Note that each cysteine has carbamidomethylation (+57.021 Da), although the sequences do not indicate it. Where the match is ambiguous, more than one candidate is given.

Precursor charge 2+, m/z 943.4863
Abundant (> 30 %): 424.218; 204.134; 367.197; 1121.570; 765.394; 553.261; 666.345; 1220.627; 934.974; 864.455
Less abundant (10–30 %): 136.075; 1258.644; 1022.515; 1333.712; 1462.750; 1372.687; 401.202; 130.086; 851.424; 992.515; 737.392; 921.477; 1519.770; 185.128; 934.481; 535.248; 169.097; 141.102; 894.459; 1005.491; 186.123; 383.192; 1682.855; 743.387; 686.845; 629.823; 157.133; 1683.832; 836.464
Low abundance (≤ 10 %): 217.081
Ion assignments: no ion series assigned
Leading candidate: no reliable match
Precursor neutral mass: 1884.958 Da

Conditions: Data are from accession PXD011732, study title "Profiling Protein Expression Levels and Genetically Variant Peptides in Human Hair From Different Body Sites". Sample: Homo sapiens. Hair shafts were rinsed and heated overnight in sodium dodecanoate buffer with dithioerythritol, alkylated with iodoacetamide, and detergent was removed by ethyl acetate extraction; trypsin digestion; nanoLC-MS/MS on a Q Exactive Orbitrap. Proteins were cut into peptides with trypsin. Instrument = Q Exactive; fragmentation = HCD.